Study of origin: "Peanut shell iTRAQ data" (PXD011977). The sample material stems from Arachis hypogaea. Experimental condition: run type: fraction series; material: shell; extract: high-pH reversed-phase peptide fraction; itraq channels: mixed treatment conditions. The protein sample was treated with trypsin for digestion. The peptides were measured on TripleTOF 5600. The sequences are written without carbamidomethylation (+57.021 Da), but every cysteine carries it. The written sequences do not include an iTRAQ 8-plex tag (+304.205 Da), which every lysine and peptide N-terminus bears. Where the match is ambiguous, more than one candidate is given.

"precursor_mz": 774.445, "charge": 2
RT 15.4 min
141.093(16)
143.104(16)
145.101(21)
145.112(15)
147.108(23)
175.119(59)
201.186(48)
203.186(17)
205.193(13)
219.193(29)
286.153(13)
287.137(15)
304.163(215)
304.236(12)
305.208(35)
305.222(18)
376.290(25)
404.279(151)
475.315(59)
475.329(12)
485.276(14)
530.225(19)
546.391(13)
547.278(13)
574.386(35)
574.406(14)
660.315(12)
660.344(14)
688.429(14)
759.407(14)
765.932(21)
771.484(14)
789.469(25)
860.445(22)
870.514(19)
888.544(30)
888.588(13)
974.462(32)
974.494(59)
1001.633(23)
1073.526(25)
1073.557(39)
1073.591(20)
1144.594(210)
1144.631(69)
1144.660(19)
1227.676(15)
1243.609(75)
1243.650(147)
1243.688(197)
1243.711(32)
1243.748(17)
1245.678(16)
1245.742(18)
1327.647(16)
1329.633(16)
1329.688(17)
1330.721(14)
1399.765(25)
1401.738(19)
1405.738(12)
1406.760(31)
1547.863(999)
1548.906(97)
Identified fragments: 175.119 y1 | 286.153 y2-H2O | 287.137 y2-NH3 | 304.163 y2 | 376.290 a1 | 404.279 b1 | 475.315 b2 | 530.225 y4-NH3 | 546.391 a3 | 574.386 b3 | 688.429 b4 | 759.407 y6 | 765.932 precursor-NH3^2 | 789.469 b5 | 860.445 y7 | 888.544 b6 | 974.494 y8 | 1001.633 b7 | 1073.557 y9 | 1144.594 y10 | 1227.676 b9-NH3 | 1547.863 precursor
Match: VAVNTVIQDER (prob. 0.99)
Molecular formula: C59[13C]7H114N19[15N]O22 | Theoretical neutral mass: 1546.8622 Da | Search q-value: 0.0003 | Observed mass: 1546.875 Da | Order taken from the database: Q8-D9